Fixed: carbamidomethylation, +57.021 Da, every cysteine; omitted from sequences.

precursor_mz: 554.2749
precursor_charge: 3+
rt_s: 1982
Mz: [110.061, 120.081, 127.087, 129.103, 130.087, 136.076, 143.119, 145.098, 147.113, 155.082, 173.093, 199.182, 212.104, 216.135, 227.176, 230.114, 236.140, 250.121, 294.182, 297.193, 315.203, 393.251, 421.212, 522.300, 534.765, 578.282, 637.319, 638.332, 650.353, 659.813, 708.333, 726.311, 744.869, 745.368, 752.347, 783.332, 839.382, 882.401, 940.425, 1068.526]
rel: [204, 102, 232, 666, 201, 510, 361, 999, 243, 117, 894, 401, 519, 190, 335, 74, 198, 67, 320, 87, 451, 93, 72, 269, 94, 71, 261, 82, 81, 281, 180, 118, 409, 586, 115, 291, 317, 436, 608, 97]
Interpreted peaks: 120.08 imm(F), 129.10 y1-18, 130.09 y1-17, 136.08 imm(Y), 145.10 a2, 147.11 y1, 155.08 b2-18, 173.09 b2, 212.10 b3-18, 216.14 internal SK, 230.11 b3, 294.18 y2, 393.25 y3, 421.21 internal GIYS, 534.77 y9(2+), 578.28 y10(2+), 637.32 y5, 659.81 y11(2+), 744.87 y13(2+), 745.37 y13(2+)+i, 752.35 y6, 839.38 y7, 940.43 y8, 1068.53 y9
Best candidate: ATGIYSKTSDDEVFK - 99%
Mods: none; Intensity explained: 67%; Backbone bonds with an ion: 12 of 14; Source protein: Carboxypeptidase D (CPD, O75976); Protein positions: 275-289

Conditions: The sample comes from Homo sapiens. Protease used: trypsin. Fragmentation: HCD.